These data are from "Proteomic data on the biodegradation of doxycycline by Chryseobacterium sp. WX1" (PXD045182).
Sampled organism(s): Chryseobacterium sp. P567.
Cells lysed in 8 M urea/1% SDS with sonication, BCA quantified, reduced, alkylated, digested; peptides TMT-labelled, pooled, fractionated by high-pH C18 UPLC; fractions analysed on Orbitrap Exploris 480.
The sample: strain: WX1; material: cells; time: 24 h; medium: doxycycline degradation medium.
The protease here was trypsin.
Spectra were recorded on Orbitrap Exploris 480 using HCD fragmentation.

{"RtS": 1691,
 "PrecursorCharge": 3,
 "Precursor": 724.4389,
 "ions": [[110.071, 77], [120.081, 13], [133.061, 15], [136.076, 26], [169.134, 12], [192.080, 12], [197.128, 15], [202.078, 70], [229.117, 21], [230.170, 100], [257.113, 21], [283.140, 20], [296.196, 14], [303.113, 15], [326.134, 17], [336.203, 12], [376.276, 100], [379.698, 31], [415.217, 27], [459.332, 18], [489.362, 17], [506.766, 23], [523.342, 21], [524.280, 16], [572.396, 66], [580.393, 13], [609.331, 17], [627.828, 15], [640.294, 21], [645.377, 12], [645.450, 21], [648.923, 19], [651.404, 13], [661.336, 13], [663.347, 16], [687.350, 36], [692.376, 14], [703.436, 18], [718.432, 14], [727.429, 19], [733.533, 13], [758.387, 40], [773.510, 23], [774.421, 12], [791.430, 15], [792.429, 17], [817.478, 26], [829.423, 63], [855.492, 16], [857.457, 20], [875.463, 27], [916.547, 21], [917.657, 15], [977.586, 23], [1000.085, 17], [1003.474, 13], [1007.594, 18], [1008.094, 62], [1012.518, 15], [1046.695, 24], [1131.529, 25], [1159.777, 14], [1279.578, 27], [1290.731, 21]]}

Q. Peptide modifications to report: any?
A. Yes. To report: a TMT 6/10/11-plex tag on the N-terminus, a TMT 6/10/11-plex tag on K12 and a TMT 6/10/11-plex tag on K13.

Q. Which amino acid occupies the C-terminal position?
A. K, that is, lysine.

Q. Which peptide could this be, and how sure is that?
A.
  (+229.16)-STENLTHLEAIK(+229.16)K(+229.16) [99%]

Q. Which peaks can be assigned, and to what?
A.
376.276 y1
733.533 y2
917.657 y4
459.332 y4(2+)
1046.695 y5
1159.777 y6
580.393 y6(2+)
648.923 y7(2+)
661.336 b4
774.421 b5
875.463 b6
1012.518 b7
506.766 b7(2+)
627.828 b9(2+)
663.347 b10(2+)
857.457 b6-18
718.432 precursor-18(3+)
110.071 imm. H
230.170 intact tag

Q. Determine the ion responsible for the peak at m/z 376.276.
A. m/z 376.276 represents y1, namely the last residue (K), charge 1+.

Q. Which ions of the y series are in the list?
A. y1, y2, y4, y5, y6 and y7.